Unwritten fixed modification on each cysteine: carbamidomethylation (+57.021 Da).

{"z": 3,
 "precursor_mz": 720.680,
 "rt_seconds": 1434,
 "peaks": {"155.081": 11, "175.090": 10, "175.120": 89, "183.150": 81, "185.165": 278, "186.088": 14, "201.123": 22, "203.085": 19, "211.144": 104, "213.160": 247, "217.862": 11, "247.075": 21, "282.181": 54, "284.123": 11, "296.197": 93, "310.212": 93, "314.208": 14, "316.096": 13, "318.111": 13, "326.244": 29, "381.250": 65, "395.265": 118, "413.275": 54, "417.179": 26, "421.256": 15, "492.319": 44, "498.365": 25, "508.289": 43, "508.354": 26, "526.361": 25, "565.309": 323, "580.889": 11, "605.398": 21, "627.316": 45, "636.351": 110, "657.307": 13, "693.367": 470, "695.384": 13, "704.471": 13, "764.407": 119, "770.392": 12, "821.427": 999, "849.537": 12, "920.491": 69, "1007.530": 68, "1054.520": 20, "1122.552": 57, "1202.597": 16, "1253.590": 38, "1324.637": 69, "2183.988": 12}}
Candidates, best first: {"EGFTPLENAFFHITYSMR": "90%"}
Chemical formula: C100H142N24O28S
Intensity explained: 6%
Cleavages seen: 5 of 17
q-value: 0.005
Order not shown by the fragments: E1-F10, T14-M17
Ion assignments:
y(1) 175.12
y(5) 657.31
y(6) 770.39
y(8) 1054.52
b(11) 1253.59
b(4)-H2O 417.18
b(6)-H2O 627.32
Probably co-isolated: LVLSLPLVAMDSVGAGAGSFVR, charge 3, m/z 720.40; its peaks: b(2) 213.16, b(3) 326.24, b(4) 413.28, y(3) 421.26, y(4) 508.29, b(5) 526.36, y(5) 565.31, y(6) 636.35, y(7) 693.37, y(8) 764.41, y(9) 821.43, y(11) 1007.53, y(14) 1324.64

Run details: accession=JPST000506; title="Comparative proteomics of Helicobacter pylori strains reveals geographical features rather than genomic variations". Sample conditions: organism: Helicobacter pylori. Cleavage enzyme: trypsin.